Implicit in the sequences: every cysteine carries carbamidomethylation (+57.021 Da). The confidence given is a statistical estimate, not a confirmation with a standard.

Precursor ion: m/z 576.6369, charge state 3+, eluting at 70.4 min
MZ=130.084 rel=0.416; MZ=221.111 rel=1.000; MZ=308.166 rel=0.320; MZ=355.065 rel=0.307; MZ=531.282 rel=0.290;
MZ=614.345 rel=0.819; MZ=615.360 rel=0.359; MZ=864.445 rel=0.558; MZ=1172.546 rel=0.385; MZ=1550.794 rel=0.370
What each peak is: [(614.345, "y(5)"), (864.445, "b(9)"), (130.084, "y(1)-NH3")]
Call: SGIADLGHLSYPEQLK - about even, 60% / other - about even, 40%

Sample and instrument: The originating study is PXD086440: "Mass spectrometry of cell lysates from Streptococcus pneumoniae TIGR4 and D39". The study's record names Streptococcus pneumoniae TIGR4 and Streptococcus pneumoniae D39. Recorded for this sample: strain: TIGR4; genotype: wild type; material: cell lysate; extract: size-exclusion fractions 4-5, >10 kDa, SDS-PAGE band. Proteins were digested with trypsin. Acquired on Q Exactive HF.